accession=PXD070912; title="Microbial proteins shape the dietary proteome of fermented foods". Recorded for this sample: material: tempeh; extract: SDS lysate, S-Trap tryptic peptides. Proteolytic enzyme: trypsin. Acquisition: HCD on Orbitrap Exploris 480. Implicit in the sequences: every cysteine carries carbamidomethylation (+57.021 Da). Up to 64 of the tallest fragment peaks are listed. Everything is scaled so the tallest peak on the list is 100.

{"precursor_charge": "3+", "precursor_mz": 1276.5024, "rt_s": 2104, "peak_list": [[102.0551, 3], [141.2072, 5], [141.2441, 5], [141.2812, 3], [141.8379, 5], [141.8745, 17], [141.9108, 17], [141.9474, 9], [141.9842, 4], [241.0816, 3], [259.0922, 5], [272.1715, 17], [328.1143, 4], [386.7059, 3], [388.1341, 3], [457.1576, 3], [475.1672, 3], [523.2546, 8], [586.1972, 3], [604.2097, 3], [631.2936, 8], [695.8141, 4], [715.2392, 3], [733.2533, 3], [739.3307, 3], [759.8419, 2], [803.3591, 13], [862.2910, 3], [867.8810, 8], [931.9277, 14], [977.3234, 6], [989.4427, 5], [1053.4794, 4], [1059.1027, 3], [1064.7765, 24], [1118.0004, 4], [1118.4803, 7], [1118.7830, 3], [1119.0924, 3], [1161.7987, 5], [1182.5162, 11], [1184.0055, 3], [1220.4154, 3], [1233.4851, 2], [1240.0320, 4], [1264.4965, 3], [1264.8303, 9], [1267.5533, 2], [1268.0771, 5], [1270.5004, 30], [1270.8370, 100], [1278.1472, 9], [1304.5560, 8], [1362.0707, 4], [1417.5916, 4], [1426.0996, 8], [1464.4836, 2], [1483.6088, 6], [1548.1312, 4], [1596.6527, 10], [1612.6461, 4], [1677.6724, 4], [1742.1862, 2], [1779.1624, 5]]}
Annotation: 272.1715 [y2 +PR], 386.7059 [y6 2+], 523.2546 [y9 2+ +GSE], 631.2936 [y11 2+ +SE], 695.8141 [y12 2+ +E], 759.8419 [y13 2+ +Q], 803.3591 [y14 2+ +S], 867.8810 [y15 2+ +E], 931.9277 [y16 2+ +K], 989.4427 [y17 2+ +D], 1053.4794 [y18 2+ +Q], 1118.0004 [y19 2+ +E], 1182.5162 [y20 2+ +E], 1240.0320 [y21 2+ +D], 1304.5560 [y22 2+ +E], 1362.0707 [y23 2+ +D], 1426.0996 [y24 2+ +Q], 1483.6088 [y25 2+ +D], 1548.1312 [y26 2+ +E], 1612.6461 [y27 2+ +E], 1233.4851 [y31 3+], 475.1672 [b4], 604.2097 [b5 +E], 733.2533 [b6 +E], 862.2910 [b7 +E], 977.3234 [b8 +D], 1220.4154 [b10 +QD], 1464.4836 [b12 +ED], 1417.5916 [y24-NH3 2+], 328.1143 [b3-H2O], 457.1576 [b4-H2O], 586.1972 [b5-H2O], 715.2392 [b6-H2O], 102.0551 [a1], 1270.5004 [precursor-H2O 3+], 1270.8370 [precursor-NH3 3+], 241.0816 [EE-H2O internal], 259.0922 [EE internal], 388.1341 [EEE internal]
Candidates: {"ESEEEEEDQDEDEEQDKESQESEGSESQREPR": "confident, 98%"}
Modifications: none; Chemical formula: C146H223N43O78; Calculated mass: 3826.4805 Da; Precursor error: +1.3 ppm; Share of listed intensity explained: 66%; Backbone bonds with an ion: 22 of 31; Order not shown by the fragments: S2-E4, S22-E23, G24-E26, S27-E30, P31-R32